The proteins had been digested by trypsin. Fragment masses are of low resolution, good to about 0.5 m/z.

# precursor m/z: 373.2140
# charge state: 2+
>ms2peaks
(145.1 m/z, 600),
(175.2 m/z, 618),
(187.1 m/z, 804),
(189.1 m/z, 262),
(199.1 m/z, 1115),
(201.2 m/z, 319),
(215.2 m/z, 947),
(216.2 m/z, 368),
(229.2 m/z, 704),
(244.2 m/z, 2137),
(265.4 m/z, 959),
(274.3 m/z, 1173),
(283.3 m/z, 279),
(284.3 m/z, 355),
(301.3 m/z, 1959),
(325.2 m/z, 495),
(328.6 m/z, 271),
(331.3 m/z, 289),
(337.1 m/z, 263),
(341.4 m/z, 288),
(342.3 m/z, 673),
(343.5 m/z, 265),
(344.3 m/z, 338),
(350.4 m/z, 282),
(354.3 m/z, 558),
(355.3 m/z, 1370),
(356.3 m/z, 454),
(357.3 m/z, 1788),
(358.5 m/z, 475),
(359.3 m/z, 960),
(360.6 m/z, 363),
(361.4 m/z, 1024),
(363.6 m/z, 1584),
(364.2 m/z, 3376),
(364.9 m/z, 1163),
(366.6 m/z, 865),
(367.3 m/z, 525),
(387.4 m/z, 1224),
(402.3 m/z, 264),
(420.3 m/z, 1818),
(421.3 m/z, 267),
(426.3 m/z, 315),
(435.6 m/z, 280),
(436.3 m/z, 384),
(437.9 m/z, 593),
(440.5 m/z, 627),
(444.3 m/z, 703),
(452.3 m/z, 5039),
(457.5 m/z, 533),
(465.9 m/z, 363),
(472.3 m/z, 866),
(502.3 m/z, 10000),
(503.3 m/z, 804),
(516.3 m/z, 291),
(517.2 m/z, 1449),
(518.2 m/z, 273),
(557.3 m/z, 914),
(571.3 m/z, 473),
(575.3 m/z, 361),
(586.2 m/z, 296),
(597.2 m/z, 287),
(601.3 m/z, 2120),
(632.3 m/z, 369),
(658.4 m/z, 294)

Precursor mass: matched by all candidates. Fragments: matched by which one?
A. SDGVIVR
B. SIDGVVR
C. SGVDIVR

(C)

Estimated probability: 99%
Peak assignments:
  145.1 b2
  175.2 y1
  244.2 b3
  274.3 y2
  301.3 y5++
  359.3 b4
  364.2 parent-H2O++
  387.4 y3
  444.3 a5
  472.3 b5
  502.3 y4
  503.3 y4 isotope
  571.3 b6
  601.3 y5
  658.4 y6